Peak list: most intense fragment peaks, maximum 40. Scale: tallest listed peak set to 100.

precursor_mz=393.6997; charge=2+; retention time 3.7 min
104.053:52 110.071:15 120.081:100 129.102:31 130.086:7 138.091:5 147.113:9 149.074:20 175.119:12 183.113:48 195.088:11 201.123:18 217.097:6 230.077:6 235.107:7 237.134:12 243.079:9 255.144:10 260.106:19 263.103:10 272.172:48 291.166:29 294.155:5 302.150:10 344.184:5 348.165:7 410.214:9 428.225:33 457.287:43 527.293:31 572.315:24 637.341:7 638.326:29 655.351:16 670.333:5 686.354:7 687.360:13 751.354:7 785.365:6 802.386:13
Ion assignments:
147.113,y1 +K
428.225,y4 +GHS
527.293,y5 +V
655.351,y6 +Q
260.106,b2 +MQ
129.102,y1-H2O
130.086,y1-NH3
410.214,y4-H2O
255.144,y5-H2O(2+)
637.341,y6-H2O
638.326,y6-NH3
243.079,b2-NH3
294.155,internal-VGH
104.053,M immonium
110.071,H immonium
Assignment: MQVGHSK
Estimated confidence: low
Also possible: QMVGHSK [very low]
These differ by one swap of neighbours.

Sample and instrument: The sample: material: cells. Peptides were generated by digestion with trypsin. Tandem mass spectra were obtained on Orbitrap Fusion Lumos.